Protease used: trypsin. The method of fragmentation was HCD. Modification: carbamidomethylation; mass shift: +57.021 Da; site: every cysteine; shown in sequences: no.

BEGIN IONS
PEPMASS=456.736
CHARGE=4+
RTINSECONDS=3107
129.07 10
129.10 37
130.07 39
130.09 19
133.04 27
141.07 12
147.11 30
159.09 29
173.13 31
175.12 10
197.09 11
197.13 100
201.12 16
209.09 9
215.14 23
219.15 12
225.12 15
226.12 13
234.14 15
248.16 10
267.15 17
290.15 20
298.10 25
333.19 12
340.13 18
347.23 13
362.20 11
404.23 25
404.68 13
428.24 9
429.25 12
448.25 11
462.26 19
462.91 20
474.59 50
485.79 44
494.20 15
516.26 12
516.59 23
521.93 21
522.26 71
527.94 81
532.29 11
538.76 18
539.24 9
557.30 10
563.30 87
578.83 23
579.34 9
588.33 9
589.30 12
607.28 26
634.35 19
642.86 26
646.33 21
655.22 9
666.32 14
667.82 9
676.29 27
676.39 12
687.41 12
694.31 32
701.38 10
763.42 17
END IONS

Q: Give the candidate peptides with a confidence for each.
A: ELCHQWLRPEINTK, almost certain

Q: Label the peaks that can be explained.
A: 147.11 y1 | 248.16 y2 | 362.20 y3 | 701.38 y6 | 429.25 y7++ | 485.79 y8++ | 578.83 y9++ | 642.86 y10++ | 474.59 y11+++ | 527.94 y12+++ | 129.10 y1-H2O | 130.09 y1-NH3 | 634.35 y10-NH3++ | 225.12 b2-H2O | 666.32 b10-H2O++ | 215.14 a2 | 133.04 imm. C(cam) | 159.09 imm. W

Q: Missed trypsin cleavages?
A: Missed cleavages: none.

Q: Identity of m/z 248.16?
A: The peak at m/z 248.16 is y2: the last 2 residues (TK), charge 1+.

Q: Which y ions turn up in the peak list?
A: y1, y2, y3, y6, y7, y8, y9, y10, y11 and y12.

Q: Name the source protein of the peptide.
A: Zinc finger protein with KRAB and SCAN domains 1 (ZKSCAN1, P17029), residues 79 to 92.